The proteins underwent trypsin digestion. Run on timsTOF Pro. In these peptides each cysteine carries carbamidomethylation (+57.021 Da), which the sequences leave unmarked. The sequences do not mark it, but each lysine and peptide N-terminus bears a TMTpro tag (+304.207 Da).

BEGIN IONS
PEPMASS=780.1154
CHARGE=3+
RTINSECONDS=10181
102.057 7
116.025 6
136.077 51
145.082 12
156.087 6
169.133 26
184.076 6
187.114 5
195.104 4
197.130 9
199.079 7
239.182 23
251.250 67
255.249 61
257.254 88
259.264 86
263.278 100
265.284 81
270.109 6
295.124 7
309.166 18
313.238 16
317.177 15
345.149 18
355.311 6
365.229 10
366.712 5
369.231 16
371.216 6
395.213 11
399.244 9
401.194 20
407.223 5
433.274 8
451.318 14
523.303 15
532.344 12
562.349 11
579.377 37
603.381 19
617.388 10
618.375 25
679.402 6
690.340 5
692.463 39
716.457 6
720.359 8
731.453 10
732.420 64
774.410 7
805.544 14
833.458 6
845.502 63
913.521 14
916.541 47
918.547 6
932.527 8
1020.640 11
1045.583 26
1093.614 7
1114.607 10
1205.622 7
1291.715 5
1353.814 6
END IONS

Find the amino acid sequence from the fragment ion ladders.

The precursor ion (m/z 780.1154, charge 3+) has a neutral mass of 2337.324 Da.

y series, C-terminal residue first, counted from water plus a proton (19.018):
y1 451.318: +432.300 = K(+304.21)
y2 579.377: +128.059 = Q
y3 692.463: +113.086 = L/I
y4 805.544: +113.081 = L/I
y? 1020.640: +215.096 = possibly N + T, or Q + S
End of the y ladder to MH+: 1317.69 = a stretch of undetermined residues

b ions read from the N-terminal end; the starting point is a proton (1.007):
b1 433.274: +432.267 = Q with the terminal +304.21
b2 532.344: +99.070 = V
b3 603.381: +71.037 = A
b4 732.420: +129.039 = E
b5 845.502: +113.082 = L/I
b6 916.541: +71.039 = A
b7 1045.583: +129.042 = E
b8 1205.622: +160.039 = C(+57.02)

b 1205.622 plus y 1020.640 differs from the neutral mass plus two protons by 113.08 = L/I

That gives QVAELAECL<gap 215.096>LLQK; these steps do not settle the rest. I and L are not distinguished.

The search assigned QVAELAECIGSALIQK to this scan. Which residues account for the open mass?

Gap 215.096 -> GSA (215.091)
Its calculated mass is 2337.322 Da, and the precursor gives 2337.324.

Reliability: 0.99
Identified fragments:
433.27	b1
451.32	y1
532.34	b2
562.35	y2-NH3
579.38	y2
603.38	b3
692.46	y3
732.42	b4
805.54	y4
845.50	b5
916.54	b6
1020.64	y7
1045.58	b7
1205.62	b8